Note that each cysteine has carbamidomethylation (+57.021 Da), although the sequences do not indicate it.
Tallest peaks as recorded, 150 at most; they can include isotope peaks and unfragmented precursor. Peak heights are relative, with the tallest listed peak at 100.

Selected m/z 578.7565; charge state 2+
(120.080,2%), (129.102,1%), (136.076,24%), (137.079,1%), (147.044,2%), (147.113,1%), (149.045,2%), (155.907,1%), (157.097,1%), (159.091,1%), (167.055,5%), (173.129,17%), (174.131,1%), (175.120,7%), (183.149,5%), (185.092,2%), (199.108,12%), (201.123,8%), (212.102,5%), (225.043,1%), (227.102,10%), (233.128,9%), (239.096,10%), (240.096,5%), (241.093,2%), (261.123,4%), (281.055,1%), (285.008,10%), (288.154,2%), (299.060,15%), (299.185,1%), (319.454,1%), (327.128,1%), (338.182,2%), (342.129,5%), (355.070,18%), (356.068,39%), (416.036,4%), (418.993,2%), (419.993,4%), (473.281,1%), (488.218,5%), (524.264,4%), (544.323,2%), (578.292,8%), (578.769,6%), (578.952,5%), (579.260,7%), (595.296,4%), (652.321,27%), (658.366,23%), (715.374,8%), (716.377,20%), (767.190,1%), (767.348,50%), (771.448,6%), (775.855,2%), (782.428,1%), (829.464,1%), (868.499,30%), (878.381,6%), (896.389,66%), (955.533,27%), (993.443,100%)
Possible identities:
1. YPEDGAWYR, probability 99%
Modifications: none
Molecular formula: C54H69N13O16
Theoretical neutral mass: 1155.4985 Da
Mass error: -0.1 ppm
Bonds covered: 8 of 8
From protein: Maternal protein tudor-like isoform X1 (LOC113498000, A0A7E5VZE7)
Protein's organism: Trichoplusia ni
Peak labels:
ion	m/z
Y immonium	136.076
Y immonium+i	137.079
W immonium	159.091
y1	175.120
PE-28 internal	199.108
PE internal	227.102
a2	233.128
b2	261.123
y2	338.182
PED internal	342.129
y8-18(2+)	488.218
y3	524.264
y4	595.296
y5	652.321
y6	767.348
y7-18	878.381
y7	896.389
y8	993.443

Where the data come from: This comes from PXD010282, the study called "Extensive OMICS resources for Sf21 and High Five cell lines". Species listed for the study: Spodoptera frugiperda and Trichoplusia ni. The sample: strain: High Five; material: cells; extract: tryptic peptides, high pH reversed-phase prefractionated; method: MaxQuant Andromeda peak list, HCD FTMS. Enzyme used for proteolysis: trypsin. Fragment m/z values are singly charged equivalents where a charge could be assigned, and as recorded otherwise.